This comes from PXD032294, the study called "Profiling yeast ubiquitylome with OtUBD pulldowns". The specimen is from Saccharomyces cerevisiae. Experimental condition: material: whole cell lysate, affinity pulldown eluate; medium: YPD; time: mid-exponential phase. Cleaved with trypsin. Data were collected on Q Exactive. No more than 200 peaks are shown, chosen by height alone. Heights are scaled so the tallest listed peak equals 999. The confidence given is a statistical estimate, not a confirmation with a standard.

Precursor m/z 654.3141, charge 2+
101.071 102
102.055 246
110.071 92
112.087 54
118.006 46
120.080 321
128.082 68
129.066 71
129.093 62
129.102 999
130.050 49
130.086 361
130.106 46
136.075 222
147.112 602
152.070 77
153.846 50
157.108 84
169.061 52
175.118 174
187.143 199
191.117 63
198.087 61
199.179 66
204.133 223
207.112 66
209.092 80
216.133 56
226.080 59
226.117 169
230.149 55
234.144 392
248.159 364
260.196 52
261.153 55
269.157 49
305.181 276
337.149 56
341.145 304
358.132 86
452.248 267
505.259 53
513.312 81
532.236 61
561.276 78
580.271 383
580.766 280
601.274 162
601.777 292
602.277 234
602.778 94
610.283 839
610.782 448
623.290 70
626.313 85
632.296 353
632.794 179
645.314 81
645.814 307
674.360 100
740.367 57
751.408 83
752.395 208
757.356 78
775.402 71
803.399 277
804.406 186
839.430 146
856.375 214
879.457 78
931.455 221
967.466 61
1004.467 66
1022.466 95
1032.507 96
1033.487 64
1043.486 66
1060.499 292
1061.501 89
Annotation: y1 +K = 147.112, y2 +S = 234.144, y3 +A = 305.181, y4 +F = 452.248, y7 +SNV = 752.395, y8 +S = 839.430, y9 +Q = 967.466, b2 +KN(-17.03) = 226.117, b3 +D = 341.145, b8 = 856.375, y1-H2O = 129.102, y1-NH3 = 130.086, y2-H2O = 216.133, b2-NH3 = 209.092, prec-H2O++ = 645.314, Q immonium = 101.071, F immonium = 120.080, y1-H2O 13C = 130.106
Best candidate: KN(-17.03)DQSSNVFASK (confidence 75%); alternatively other (confidence 25%)